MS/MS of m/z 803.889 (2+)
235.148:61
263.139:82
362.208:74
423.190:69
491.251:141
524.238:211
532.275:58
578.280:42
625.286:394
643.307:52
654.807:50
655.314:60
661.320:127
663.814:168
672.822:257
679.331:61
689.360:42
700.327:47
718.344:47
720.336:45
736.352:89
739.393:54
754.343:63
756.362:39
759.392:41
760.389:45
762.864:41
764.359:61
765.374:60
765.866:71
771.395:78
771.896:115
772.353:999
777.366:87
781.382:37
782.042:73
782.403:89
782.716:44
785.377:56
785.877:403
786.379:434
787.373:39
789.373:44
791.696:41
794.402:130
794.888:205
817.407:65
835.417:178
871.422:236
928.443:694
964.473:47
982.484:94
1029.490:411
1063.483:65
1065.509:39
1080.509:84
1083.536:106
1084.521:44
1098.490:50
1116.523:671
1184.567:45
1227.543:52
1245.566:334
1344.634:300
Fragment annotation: {"423.190": "y3 +M(+15.99)EK", "524.238": "y4 +T", "625.286": "y5 +T", "772.353": "y6 +F", "871.422": "y7 +V", "928.443": "y8 +G", "1029.490": "y9 +T", "1116.523": "y10 +S", "1245.566": "y11 +E", "1344.634": "y12 +V", "672.822": "y12++", "263.139": "b2 +YV", "362.208": "b3 +V", "491.251": "b4 +E", "578.280": "b5 +S", "679.331": "b6 +T", "736.352": "b7 +G", "835.417": "b8 +V", "982.484": "b9 +F", "1083.536": "b10 +T", "754.343": "y6-H2O", "663.814": "y12-H2O++", "661.320": "b6-H2O", "718.344": "b7-H2O", "817.407": "b8-H2O", "964.473": "b9-H2O", "794.888": "prec-H2O++"}
Rank 1: YVVESTGVFTTM(+15.99)EK
Probability correct: 99%
Modified residues: oxidation on M12
Matched intensity: 68%
Bond coverage: 10 of 13
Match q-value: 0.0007
Protein match: Glyceraldehyde-3-phosphate dehydrogenase (GAPDH, P04406)
Protein's organism: Homo sapiens
Measured neutral mass: 1605.763 Da
Specificity: one end was not made by the enzyme

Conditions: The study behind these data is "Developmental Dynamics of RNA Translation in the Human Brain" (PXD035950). The sample was obtained from Homo sapiens. The study maps translation in the developing human brain by ribosome profiling and verifies newly predicted microproteins by proteomics. Size-selected, low-molecular-weight proteins from prenatal and adult cortex and from stem cell-derived neurons were analysed by label-free LC-MS/MS. Conditions of this sample: material: cerebral cortex; time: adult. Proteins were proteolysed with trypsin. Mass spectrometer: LTQ Orbitrap Velos. Fragmentation method: CID.